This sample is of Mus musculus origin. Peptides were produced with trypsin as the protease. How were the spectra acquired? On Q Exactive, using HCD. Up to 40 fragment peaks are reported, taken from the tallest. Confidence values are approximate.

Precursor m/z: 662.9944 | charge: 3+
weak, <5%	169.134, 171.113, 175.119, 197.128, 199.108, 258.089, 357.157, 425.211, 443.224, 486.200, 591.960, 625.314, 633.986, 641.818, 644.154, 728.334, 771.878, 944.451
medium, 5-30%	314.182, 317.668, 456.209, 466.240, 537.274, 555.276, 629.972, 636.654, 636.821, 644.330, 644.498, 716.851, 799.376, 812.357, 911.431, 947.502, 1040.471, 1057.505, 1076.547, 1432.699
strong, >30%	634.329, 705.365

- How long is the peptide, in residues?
  16 amino acid residues.

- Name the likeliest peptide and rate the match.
  VPTEQPC[+57.0215]VEK[+114.0429]APAYQR (prob. 99%)

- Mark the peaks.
  169.134 a2
171.113 internal-PT-CO
175.119 y1
197.128 b2
199.108 internal-PT
258.089 internal-PC[+57.0215]
314.182 internal-K[+114.0429]A
317.668 y5 2+
357.157 internal-PC[+57.0215]V
425.211 internal-EK[+114.0429]A-H2O
443.224 internal-EK[+114.0429]A
456.209 internal-PTEQ
466.240 y3
486.200 internal-PC[+57.0215]VE
537.274 y4
555.276 b5
629.972 y15 3+
634.329 y5
705.365 y6
716.851 y11 2+
728.334 internal-PC[+57.0215]VEK[+114.0429]
771.878 y12-H2O 2+
799.376 internal-PC[+57.0215]VEK[+114.0429]A
812.357 b7
911.431 b8
944.451 y15 2+
947.502 y7
1040.471 b9
1076.547 y8
1432.699 y11